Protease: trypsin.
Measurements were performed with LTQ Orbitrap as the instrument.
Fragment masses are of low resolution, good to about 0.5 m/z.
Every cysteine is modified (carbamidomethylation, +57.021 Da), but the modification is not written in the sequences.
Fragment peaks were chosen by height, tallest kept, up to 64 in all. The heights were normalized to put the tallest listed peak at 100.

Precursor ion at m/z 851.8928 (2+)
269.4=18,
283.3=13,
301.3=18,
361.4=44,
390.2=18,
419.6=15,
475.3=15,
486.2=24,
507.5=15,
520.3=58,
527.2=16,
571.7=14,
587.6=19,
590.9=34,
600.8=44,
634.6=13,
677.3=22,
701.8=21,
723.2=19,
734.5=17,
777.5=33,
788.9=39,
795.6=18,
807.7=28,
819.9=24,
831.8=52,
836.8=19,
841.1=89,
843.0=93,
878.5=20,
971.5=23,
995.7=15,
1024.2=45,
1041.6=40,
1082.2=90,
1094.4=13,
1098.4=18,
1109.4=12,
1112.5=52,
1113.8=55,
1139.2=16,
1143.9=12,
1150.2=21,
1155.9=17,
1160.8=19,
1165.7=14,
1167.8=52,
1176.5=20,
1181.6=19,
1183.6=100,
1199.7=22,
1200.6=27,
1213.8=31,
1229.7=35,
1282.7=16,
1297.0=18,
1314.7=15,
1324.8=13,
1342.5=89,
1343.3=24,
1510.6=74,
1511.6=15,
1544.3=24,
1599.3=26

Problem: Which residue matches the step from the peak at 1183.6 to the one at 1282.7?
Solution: The residue mass of valine (V) is 99.1, which matches the gap of 99.1.

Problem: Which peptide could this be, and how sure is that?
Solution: SDAM(+15.99)VASYQEMLSVR (confident)

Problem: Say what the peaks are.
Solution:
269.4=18 none,
283.3=13 none,
301.3=18 none,
361.4=44 y3,
390.2=18 none,
419.6=15 none,
475.3=15 none,
486.2=24 none,
507.5=15 none,
520.3=58 b5,
527.2=16 none,
571.7=14 none,
587.6=19 none,
590.9=34 none,
600.8=44 none,
634.6=13 none,
677.3=22 none,
701.8=21 none,
723.2=19 none,
734.5=17 y6,
777.5=33 none,
788.9=39 none,
795.6=18 none,
807.7=28 none,
819.9=24 none,
831.8=52 none,
836.8=19 none,
841.1=89 none,
843.0=93 p-H2O++,
878.5=20 none,
971.5=23 none,
995.7=15 none,
1024.2=45 none,
1041.6=40 none,
1082.2=90 none,
1094.4=13 y9-H2O,
1098.4=18 b10,
1109.4=12 none,
1112.5=52 y9,
1113.8=55 none,
1139.2=16 none,
1143.9=12 none,
1150.2=21 none,
1155.9=17 none,
1160.8=19 none,
1165.7=14 none,
1167.8=52 none,
1176.5=20 none,
1181.6=19 none,
1183.6=100 y10,
1199.7=22 none,
1200.6=27 none,
1213.8=31 none,
1229.7=35 b11,
1282.7=16 y11,
1297.0=18 none,
1314.7=15 none,
1324.8=13 none,
1342.5=89 b12,
1343.3=24 b12 iso1,
1510.6=74 none,
1511.6=15 none,
1544.3=24 none,
1599.3=26 none

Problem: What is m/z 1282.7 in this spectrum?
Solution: The signal at m/z 1282.7 is annotated y11: the last 11 residues (VASYQEMLSVR), charge 1+.

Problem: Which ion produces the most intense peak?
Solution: What appears at m/z 1183.6 is y10, namely the last 10 residues (ASYQEMLSVR), charge 1+.